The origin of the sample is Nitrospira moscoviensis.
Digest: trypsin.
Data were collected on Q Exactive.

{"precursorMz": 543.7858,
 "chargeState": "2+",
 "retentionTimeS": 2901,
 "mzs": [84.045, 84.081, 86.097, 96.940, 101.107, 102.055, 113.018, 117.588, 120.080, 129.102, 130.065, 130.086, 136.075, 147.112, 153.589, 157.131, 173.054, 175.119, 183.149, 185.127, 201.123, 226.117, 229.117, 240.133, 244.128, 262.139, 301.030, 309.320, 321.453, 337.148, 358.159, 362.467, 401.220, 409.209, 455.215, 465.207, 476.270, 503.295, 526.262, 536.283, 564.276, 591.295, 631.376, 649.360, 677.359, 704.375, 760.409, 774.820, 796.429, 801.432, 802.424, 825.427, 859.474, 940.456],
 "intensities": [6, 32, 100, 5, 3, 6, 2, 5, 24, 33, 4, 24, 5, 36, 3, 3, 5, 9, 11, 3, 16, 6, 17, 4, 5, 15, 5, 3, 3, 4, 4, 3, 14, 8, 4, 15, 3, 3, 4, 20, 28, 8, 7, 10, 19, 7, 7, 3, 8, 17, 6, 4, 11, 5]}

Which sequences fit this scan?
GDLPLDESLK 0.99

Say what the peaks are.
y1 147.11, y4 476.27, y5 591.30, y6 704.38, y7 801.43, y7²⁺ 401.22, b2 173.05, b9 940.46, y1-H2O 129.10, y1-NH3 130.09, int(LDE) 358.16, Imm-E-H2O 84.05, Imm-K-NH3 84.08, Imm-L/I 86.10, Imm-K 101.11, Imm-E 102.06

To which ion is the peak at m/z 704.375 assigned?
The peak at m/z 704.375 belongs to y6, i.e. the last 6 residues (LDESLK), charge 1+.